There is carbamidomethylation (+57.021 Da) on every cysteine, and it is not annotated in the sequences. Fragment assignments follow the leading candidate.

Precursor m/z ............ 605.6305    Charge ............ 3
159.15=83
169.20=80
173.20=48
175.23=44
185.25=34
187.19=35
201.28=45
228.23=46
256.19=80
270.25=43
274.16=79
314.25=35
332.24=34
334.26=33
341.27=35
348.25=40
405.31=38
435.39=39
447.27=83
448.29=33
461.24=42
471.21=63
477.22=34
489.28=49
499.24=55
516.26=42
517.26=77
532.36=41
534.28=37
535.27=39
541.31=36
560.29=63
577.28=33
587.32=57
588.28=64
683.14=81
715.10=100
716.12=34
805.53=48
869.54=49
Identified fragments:
* 175.23 = y1 +R
* 435.39 = y3 +LM[Oxidation]
* 532.36 = y4 +P
* 869.54 = y7 +HEA
* 715.10 = y12²⁺
* 173.20 = b2 +DG
* 274.16 = b3 +T
* 256.19 = b3-H2O
Leading candidate: DGTLPTDFVHEAPLM[Oxidation]R [possible] / DGTLPTDFVH[Oxidation]EAPLMR [unlikely]
Protein match: Uncharacterized protein (Tb09.160.4750, Q38ET1); Residues: 189-204; Species: Trypanosoma brucei; Precursor neutral mass: 1813.870 Da

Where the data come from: The sample under study is from Trypanosoma brucei. Protein cleavage by trypsin. Data were collected with HCD fragmentation on Orbitrap Fusion Lumos. Fragment tolerance: 0.5 m/z.